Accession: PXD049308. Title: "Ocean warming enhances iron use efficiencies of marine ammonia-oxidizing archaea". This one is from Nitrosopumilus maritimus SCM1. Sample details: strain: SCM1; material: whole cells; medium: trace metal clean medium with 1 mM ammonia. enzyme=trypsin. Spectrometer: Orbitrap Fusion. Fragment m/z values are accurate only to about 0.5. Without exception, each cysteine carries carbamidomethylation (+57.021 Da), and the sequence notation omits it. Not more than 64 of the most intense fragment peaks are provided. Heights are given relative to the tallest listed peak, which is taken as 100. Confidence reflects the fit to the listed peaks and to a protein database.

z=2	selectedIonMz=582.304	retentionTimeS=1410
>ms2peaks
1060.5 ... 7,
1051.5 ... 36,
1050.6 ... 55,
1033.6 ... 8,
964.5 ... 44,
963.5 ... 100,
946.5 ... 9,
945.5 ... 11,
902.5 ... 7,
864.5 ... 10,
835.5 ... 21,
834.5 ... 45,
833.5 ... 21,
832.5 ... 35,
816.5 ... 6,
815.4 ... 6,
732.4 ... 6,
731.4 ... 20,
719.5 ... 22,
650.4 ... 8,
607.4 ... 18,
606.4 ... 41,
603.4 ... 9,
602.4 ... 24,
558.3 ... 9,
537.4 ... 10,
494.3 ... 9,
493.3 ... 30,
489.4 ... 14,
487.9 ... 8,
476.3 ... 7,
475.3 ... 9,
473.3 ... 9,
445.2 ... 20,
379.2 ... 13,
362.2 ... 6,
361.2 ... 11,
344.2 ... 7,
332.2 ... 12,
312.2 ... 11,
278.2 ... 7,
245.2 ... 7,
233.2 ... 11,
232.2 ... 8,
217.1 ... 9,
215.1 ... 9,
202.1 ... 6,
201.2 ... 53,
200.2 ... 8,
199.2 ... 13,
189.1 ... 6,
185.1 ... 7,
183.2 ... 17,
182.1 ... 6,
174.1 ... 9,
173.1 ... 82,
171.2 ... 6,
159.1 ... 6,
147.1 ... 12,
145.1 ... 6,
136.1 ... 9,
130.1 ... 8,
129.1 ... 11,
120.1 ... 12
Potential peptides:
- LSEDIINTMK - 99%
PTMs: none | Chemical formula: C49H86N12O18S | Bond coverage: 9 of 9 | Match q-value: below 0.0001 | Protein's organism: Nitrosopumilus maritimus | Neutral mass: 1162.593 Da | Stretches of unproven order: none
Fragment annotation: y8 963.5 | a2 173.1 | y9 1050.6 | b2 201.2 | y7 834.5 | y8 isotope 964.5 | y5 606.4 | y9 isotope 1051.5 | y4 493.3 | y6 719.5 | y7 isotope 835.5 | b4 445.2 | y5 isotope 607.4 | b2-H2O 183.2 | y3 379.2 | y1 147.1 | b3-H2O 312.2 | y1-H2O 129.1 | y8-H2O 945.5 | y3-H2O 361.2 | y4 isotope 494.3 | y4-H2O 475.3 | b5 558.3 | y9-NH3 1033.6 | y2 278.2 | y7-H2O 816.5